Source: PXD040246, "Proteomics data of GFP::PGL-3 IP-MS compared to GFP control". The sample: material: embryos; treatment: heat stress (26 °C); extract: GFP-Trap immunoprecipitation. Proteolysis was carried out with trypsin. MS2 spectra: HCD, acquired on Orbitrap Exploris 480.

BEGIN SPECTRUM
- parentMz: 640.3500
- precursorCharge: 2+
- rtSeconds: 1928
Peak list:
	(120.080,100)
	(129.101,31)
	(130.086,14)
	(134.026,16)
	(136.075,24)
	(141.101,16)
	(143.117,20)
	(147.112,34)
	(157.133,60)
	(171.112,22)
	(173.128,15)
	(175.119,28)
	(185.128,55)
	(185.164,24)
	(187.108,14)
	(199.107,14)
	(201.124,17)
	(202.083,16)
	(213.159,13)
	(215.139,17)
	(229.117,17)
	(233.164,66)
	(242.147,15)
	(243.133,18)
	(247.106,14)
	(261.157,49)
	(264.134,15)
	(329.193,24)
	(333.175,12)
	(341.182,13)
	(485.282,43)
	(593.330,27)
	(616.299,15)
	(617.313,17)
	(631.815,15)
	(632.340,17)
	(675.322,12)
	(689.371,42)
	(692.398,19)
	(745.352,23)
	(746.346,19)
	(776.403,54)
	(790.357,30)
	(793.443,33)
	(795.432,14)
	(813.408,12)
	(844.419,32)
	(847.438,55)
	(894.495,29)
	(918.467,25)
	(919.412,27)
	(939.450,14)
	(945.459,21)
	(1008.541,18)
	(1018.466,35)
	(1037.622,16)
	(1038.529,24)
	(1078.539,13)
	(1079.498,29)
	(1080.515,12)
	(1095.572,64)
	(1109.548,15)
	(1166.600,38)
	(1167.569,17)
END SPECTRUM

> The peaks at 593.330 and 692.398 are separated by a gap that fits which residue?
Spacing 99.068 -> valine (V), residue mass 99.068.

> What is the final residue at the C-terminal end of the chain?
K, that is, lysine.

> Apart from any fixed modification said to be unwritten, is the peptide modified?
Modifications to report: none.

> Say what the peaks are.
{"y1": 147.112, "y5": 593.330, "y6": 692.398, "y7": 793.443, "y8": 894.495, "y9": 1008.541, "y10": 1095.572, "y11": 1166.600, "b2": 185.128, "y1-H2O": 129.101, "y1-NH3": 130.086, "y10-NH3": 1078.539, "a2": 157.133}

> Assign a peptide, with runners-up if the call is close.
IASNTTVTMLTK
ID confidence: 0.99

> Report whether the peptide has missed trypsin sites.
None present.

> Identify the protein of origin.
Autophagic-related protein 16.1 (atg-16.1, Q19124), residues 136 to 147.